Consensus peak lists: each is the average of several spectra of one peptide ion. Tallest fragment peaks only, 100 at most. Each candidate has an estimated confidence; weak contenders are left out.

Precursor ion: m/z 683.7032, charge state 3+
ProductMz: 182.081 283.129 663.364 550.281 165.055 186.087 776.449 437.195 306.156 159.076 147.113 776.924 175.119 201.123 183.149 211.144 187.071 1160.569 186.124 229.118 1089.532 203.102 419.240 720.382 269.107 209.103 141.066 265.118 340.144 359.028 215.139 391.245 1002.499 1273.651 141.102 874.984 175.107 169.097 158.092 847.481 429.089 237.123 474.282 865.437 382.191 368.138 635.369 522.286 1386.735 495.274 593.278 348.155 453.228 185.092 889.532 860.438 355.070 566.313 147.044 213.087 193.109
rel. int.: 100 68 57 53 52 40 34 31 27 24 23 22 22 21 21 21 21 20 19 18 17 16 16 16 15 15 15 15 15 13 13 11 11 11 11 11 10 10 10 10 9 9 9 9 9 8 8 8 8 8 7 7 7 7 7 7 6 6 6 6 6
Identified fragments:
182.081  y1
283.129  y2
865.437  y7
1002.499  y8
1089.532  y9
1160.569  y10
1273.651  y11
1386.735  y12
211.144  b2
419.240  b4
550.281  b5
663.364  b6
776.449  b7
889.532  b8
776.924  b14(2+)
265.118  y2-18
874.984  b16-18(2+)
183.149  a2
391.245  a4
522.286  a5
635.369  a6
141.066  int(AS-18)
141.102  int(PA-28)
159.076  int(AS)
169.097  int(PA)
175.107  int(TT-28)
185.092  int(PD-28)
201.123  int(DI-28)
203.102  int(TT)
209.103  int(AH)
213.087  int(PD)
215.139  int(IT)
229.118  int(DI)
269.107  int(HM)
306.156  int(PAH)
340.144  int(AHM)
382.191  int(HMI)
437.195  int(PAHM)
453.228  int(AHMI)
495.274  int(HMII)
Ranked matches:
#1 IPAHMIIIASHRPDITTY | 0.99
Modified residues: none
Molecular formula: C93H149N25O25S
Theoretical neutral mass: 2048.0877 Da
Protein: Universal stress protein F (uspF, P37903)
Position in protein: 106-123
Order taken from the database: I1-P2, A3-H4, R12-D14, I15-T16

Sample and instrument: The biological source of the sample is Escherichia coli. Dissociation method: HCD.